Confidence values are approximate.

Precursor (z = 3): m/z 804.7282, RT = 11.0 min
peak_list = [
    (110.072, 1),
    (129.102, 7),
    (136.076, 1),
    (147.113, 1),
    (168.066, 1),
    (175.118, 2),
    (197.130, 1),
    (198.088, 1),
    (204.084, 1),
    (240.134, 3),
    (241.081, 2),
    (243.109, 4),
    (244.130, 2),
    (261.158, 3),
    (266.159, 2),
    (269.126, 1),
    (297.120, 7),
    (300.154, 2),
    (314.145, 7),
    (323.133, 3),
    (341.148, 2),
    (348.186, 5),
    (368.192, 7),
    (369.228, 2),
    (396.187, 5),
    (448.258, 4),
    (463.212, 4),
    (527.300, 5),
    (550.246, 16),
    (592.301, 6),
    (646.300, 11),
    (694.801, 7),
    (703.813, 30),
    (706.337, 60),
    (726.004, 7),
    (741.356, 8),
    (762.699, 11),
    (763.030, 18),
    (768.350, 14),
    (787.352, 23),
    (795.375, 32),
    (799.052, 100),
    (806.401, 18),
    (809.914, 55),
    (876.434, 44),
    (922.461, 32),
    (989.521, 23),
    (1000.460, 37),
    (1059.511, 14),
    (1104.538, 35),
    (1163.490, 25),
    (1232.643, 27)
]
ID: QNAVEKDEEHKDIAVGVSDSNK
Confidence in the match: confident
Also possible: -
Theoretical neutral mass: 2411.1565 Da; Share of listed intensity explained: 64%; From protein: C2H2-type domain-containing protein (PPAR00522_LOCUS6609, A0A6U0V2M0); Location: 486-507
Labelled peaks: 799.052 (parent-NH3+++), 706.337 (y7), 876.434 (y9), 1104.538 (y11), 795.375 (b14-H2O++), 703.813 (b12-NH3++), 1232.643 (y12), 1163.490 (b10-NH3), 989.521 (y10), 550.246 (y5), 768.350 (b7-NH3), 646.300 (b11-NH3++), 741.356 (y14-NH3++), 129.102 (y1-H2O), 314.145 (b3), 297.120 (b3-NH3), 348.186 (y3), 396.187 (b4-NH3), 463.212 (y4), 243.109 (b2), 261.158 (y2), 300.154 (internal AVE), 244.130 (y2-NH3), 266.159 (internal HK), 110.072 (Imm-H), 147.113 (y1)

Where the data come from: The origin of the sample is Polytomella sp. SAG 198.80. The study asks which metabolic pathways let the non-photosynthetic green alga Polytomella sp. assimilate butyrate, a volatile fatty acid found in dark fermentation effluents. Cells were grown on acetate or butyrate at 1 gC/L, sampled in exponential phase and compared by label-free quantitative proteomics, with three biological replicates per carbon source. Conditions of this sample: strain: SAG 198.80; material: cells; medium: HBP medium with butyrate (1 gC/L); time: exponential growth phase. The proteins were cleaved with trypsin. Spectra were acquired on Q Exactive HF.